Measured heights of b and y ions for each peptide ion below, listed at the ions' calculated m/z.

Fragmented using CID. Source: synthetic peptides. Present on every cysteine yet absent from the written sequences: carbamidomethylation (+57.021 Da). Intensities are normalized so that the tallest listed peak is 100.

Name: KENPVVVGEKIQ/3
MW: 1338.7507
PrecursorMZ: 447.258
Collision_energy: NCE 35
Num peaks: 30
147.076 19 y1
235.124 3 b4++
258.145 2 b2
259.153 2 y4++
260.160 3 y2
284.658 50 b5++
287.663 12 y5++
334.192 78 b6++
337.198 67 y6++
372.188 7 b3
383.727 97 b7++
386.732 41 y7++
388.255 7 y3
412.237 37 b8++
436.266 33 y8++
469.241 15 b4
476.759 4 b9++
517.298 22 y4
540.806 10 b10++
541.814 16 y10++
568.309 49 b5
574.320 100 y5
597.348 97 b11++
606.335 14 y11++
667.377 66 b6
673.388 37 y6
766.446 8 b7
772.456 33 y7
823.467 1 b8
952.510 1 b9

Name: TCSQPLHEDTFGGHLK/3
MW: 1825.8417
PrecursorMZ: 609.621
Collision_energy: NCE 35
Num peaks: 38
199.132 1 y3++
256.153 1 y5++
260.197 1 y2
262.086 8 b2
329.687 1 y6++
349.118 1 b3
380.211 1 y7++
397.256 1 y3
412.690 1 b7++
454.277 1 y4
477.176 3 b4
477.211 3 b8++
502.246 1 y9++
511.299 5 y5
534.724 2 b9++
570.775 4 y10++
585.248 3 b10++
627.317 1 y11++
658.367 3 y6
675.844 27 y12++
687.293 1 b12++
687.313 1 b6
715.804 1 b13++
739.873 3 y13++
759.415 1 y7
783.389 100 y14++
784.333 14 b14++
824.372 1 b7
840.875 2 b15++
863.404 4 y15++
874.442 1 y8
953.415 1 b8
1003.484 2 y9
1068.442 1 b9
1140.543 1 y10
1169.489 1 b10
1253.627 1 y11
1350.680 1 y12

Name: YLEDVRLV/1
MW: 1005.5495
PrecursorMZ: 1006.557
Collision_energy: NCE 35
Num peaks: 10
387.271 10 y3
406.197 1 b3
486.340 100 y4
521.224 3 b4
601.367 12 y5
620.293 3 b5
730.409 1 y6
776.394 27 b6
843.493 1 y7
889.478 9 b7

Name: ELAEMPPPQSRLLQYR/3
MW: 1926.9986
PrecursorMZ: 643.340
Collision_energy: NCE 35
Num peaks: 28
243.134 1 b2
290.166 1 y4++
314.171 1 b3
338.182 1 y2
443.214 2 b4
466.241 1 y3
468.275 1 y7++
574.254 6 b5
579.325 1 y4
580.830 1 y9++
629.357 4 y10++
671.307 1 b6
675.348 1 b12++
677.883 100 y11++
692.409 1 y5
731.890 1 b13++
743.403 22 y12++
795.919 1 b14++
807.925 9 y13++
843.443 15 y14++
848.510 1 y6
865.412 1 b8
877.451 1 b15++
899.985 1 y15++
935.542 1 y7
993.471 1 b9
1063.601 1 y8
1080.503 1 b10

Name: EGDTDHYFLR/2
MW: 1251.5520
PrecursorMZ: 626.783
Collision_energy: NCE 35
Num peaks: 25
175.119 1 y1
187.071 1 b2
288.203 19 y2
302.098 2 b3
328.120 1 b6++
368.200 44 y5++
403.146 5 b4
409.651 1 b7++
425.714 8 y6++
435.271 52 y3
476.238 100 y7++
483.185 5 b8++
518.173 14 b5
533.751 39 y8++
562.262 56 y9++
598.335 76 y4
655.232 21 b6
735.394 60 y5
818.295 22 b7
850.421 26 y6
951.468 17 y7
965.364 10 b8
1066.495 2 y8
1078.448 26 b9
1123.517 1 y9

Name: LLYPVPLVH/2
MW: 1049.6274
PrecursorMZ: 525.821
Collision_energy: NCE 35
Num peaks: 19
156.077 36 y1
227.175 27 b2
233.145 7 y4++
255.145 4 y2
331.205 3 y6++
368.229 5 y3
390.239 36 b3
412.737 100 y7++
465.282 8 y4
469.279 23 y8++
487.292 15 b4
564.350 7 y5
586.360 4 b5
661.403 67 y6
683.413 4 b6
796.497 2 b7
824.466 31 y7
895.565 44 b8
937.551 1 y8

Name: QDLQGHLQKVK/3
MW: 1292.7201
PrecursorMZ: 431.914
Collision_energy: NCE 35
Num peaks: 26
147.113 3 y1
187.642 1 y3++
244.093 3 b2
246.181 1 y2
251.671 1 y4++
308.213 2 y5++
340.162 13 b6++
357.177 7 b3
374.276 1 y3
376.742 2 y6++
396.704 14 b7++
405.253 100 y7++
460.733 12 b8++
469.283 26 y8++
485.235 1 b4
502.335 2 y4
524.780 1 b9++
525.825 19 y9++
542.257 1 b5
574.315 13 b10++
583.338 12 y10++
615.419 3 y5
679.316 1 b6
792.400 1 b7
809.499 1 y7
920.458 1 b8

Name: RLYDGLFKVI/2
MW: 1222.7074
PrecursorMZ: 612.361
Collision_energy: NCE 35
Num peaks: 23
231.170 6 y2
270.192 1 b2
303.156 1 b5++
310.213 1 y5++
338.723 1 y6++
359.265 6 y3
359.698 1 b6++
433.232 2 b7++
433.256 2 b3
477.768 1 y8++
497.279 2 b8++
506.334 4 y4
534.310 10 y9++
546.814 100 b9++
548.283 37 b4
676.439 19 y6
718.388 20 b6
791.466 1 y7
865.457 53 b7
954.529 1 y8
993.552 36 b8
1067.614 1 y9
1092.620 1 b9

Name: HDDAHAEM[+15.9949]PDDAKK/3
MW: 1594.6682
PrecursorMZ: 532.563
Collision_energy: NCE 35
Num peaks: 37
231.140 1 y4++
253.093 8 b2
275.208 4 y2
288.612 31 b5++
288.653 31 y5++
324.130 21 b6++
337.179 6 y6++
346.245 31 y3
368.120 30 b3
388.652 54 b7++
410.697 10 y7++
439.157 13 b4
461.272 25 y4
462.169 79 b8++
475.218 9 y8++
568.209 27 b10++
576.216 29 b5
576.299 29 y5
579.266 6 y10++
614.785 53 y11++
625.723 100 b11++
647.253 15 b6
661.241 55 b12++
672.298 15 y12++
673.352 61 y6
725.289 47 b13++
729.812 42 y13++
776.296 10 b7
820.387 15 y7
923.331 17 b8
949.430 7 y8
1020.384 5 b9
1020.467 5 y9
1135.411 1 b10
1157.526 1 y10
1250.438 2 b11
1321.475 3 b12

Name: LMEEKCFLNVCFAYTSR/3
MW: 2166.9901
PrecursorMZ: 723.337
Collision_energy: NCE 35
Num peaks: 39
245.132 6 b2
262.151 6 y2
299.153 1 y5++
316.160 1 b5++
363.199 15 y3
374.174 5 b3
396.175 1 b6++
452.703 23 y7++
502.237 15 y8++
503.217 12 b4
526.251 52 b8++
526.262 52 y4
559.258 14 y9++
583.273 26 b9++
597.299 50 y5
615.800 10 y10++
631.312 15 b5
632.807 54 b10++
689.335 5 y11++
712.822 20 b11++
744.367 62 y6
769.350 3 y12++
786.356 15 b12++
791.343 11 b6
821.875 23 b13++
897.919 9 y14++
903.407 14 b14++
904.398 100 y7
938.411 7 b7
953.930 12 b15++
962.440 65 y15++
997.446 5 b16++
1003.467 16 y8
1027.960 4 y16++
1051.495 18 b8
1117.510 14 y9
1165.538 10 b9
1230.594 1 y10
1264.606 12 b10

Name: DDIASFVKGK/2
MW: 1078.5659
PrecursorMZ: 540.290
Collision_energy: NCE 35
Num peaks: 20
204.134 7 y2
231.061 7 b2
332.229 8 y3
333.203 3 y6++
344.145 31 b3
415.182 12 b4
425.263 67 y8++
431.298 11 y4
467.237 1 b9++
482.777 32 y9++
502.214 5 b5
578.366 21 y5
649.283 3 b6
665.398 70 y6
736.435 100 y7
748.351 8 b7
849.519 8 y8
876.446 1 b8
933.468 4 b9
964.546 1 y9

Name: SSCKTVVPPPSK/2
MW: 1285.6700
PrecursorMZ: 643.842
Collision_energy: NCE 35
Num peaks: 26
234.145 1 y2
331.198 6 y3
332.160 1 b6++
335.102 3 b3
362.224 1 y7++
428.250 16 y4
430.221 1 b8++
463.197 4 b4
476.795 1 y9++
478.747 1 b9++
525.303 100 y5
527.273 1 b10++
556.810 11 y10++
564.245 6 b5
600.326 2 y11++
624.372 17 y6
663.313 6 b6
723.440 8 y7
762.381 64 b7
824.488 23 y8
859.434 6 b8
952.583 6 y9
956.487 3 b9
1053.540 1 b10
1112.613 1 y10
1140.572 1 b11